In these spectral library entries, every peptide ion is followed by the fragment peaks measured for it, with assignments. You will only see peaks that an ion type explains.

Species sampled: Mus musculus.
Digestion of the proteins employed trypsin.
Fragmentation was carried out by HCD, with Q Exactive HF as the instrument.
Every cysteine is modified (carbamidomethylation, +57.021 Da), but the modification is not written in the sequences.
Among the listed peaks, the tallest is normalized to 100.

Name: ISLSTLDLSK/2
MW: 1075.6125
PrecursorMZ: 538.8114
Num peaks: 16
129.103 100 y1-H2O+
130.086 32 y1-NH3+
147.113 38 y1+
173.129 59 a2+
183.113 16 b2-H2O+
201.124 76 b2+
216.134 7 y2-H2O+
234.145 18 y2+
347.229 14 y3+
462.256 21 y4+
502.286 6 b5+
575.340 11 y5+
676.386 10 y6+
763.419 32 y7+
876.506 14 y8+
963.535 18 y9+
How sure: 0.90

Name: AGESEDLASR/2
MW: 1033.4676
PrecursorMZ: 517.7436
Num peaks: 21
112.087 9 immonium R-NH3
129.066 19 b2+
157.109 4 y1-H2O+
158.093 33 y1-NH3+
175.119 100 y1+
245.125 3 y2-NH3+
256.093 7 internal GES-H2O
258.109 6 b3+
262.151 12 y2+
272.161 5 internal LAS
274.103 6 internal GES
316.162 4 y3-NH3+
332.109 4 internal SED
333.188 23 y3+
446.273 40 y4+
561.300 37 y5+
690.343 13 y6+
759.361 5 y7-H2O+
777.375 46 y7+
906.418 5 y8+
963.440 5 y9+
How sure: 0.99